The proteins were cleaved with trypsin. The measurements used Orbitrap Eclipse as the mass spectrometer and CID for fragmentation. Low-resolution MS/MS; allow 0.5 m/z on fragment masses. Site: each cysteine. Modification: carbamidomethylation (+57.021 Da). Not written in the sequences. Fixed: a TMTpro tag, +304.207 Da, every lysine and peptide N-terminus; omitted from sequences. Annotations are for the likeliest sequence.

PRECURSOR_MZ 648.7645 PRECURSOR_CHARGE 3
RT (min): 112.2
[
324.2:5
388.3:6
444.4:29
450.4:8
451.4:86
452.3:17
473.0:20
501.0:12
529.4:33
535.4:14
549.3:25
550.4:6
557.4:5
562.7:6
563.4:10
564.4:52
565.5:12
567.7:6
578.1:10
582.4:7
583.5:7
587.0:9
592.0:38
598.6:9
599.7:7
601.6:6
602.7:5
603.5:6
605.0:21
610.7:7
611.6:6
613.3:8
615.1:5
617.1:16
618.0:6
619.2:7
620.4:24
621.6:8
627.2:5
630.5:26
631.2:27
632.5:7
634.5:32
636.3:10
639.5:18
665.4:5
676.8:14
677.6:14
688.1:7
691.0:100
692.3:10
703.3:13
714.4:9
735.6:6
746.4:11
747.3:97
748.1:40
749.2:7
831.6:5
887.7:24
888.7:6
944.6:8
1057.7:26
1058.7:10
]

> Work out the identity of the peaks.
ion	m/z
y(1)	451.4
y(2)	564.4
y(5)	887.7
y(5)(2+)	444.4
y(6)(2+)	501.0
y(7)(2+)	557.4
b(5)	831.6
b(6)	944.6
b(6)(2+)	473.0
b(7)	1057.7
b(7)(2+)	529.4
b(8)(2+)	578.1
b(9)(2+)	634.5
b(10)(2+)	691.0
b(11)(2+)	747.3
y(1) M+1	452.3
y(2) M+1	565.5
y(5) M+1	888.7
b(7) M+1	1058.7

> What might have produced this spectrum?
LNELGLLPLLLK
Estimated confidence: 99%

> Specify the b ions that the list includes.
b5, b6, b7, b8, b9, b10 and b11.

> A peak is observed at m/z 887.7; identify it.
m/z 887.7 is y(5): the last 5 residues (PLLLK), charge 1+.